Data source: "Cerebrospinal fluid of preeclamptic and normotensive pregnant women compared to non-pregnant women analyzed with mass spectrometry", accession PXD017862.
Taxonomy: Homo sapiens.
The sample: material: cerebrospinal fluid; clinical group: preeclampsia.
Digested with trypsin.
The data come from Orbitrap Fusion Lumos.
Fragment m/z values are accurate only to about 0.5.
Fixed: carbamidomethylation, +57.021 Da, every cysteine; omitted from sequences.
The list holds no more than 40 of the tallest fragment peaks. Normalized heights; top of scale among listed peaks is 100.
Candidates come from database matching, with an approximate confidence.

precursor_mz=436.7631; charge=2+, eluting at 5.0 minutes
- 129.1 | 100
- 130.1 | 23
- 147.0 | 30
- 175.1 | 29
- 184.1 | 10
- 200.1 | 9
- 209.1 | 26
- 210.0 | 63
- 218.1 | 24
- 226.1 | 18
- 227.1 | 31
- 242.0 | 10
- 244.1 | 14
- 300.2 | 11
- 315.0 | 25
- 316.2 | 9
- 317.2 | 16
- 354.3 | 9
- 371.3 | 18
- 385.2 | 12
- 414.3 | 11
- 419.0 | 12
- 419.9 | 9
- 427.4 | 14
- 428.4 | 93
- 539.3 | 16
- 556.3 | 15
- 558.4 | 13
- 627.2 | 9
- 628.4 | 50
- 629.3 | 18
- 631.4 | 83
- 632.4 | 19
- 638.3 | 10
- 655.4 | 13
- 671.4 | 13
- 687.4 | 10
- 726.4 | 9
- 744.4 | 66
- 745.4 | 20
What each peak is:
147.0,y1
218.1,y2
317.2,y3
558.4,y5
687.4,y6
744.4,y7
315.0,b3
556.3,b5
655.4,b6
726.4,b7
129.1,y1-18
200.1,y2-18
300.2,y3-17
539.3,b5-17
638.3,b6-17
745.4,y7 isotope
First choice: KGELQVAK
How sure: confident
PTMs: none
Formula: C38H69N11O12
Theoretical neutral mass: 871.5127 Da
Intensity explained: 39%
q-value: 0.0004
Protein: Protocadherin Fat 2 (FAT2, Q9NYQ8)
Location: 3375-3382
Precursor neutral mass: 871.512 Da
Residues the ladder does not order: L4-Q5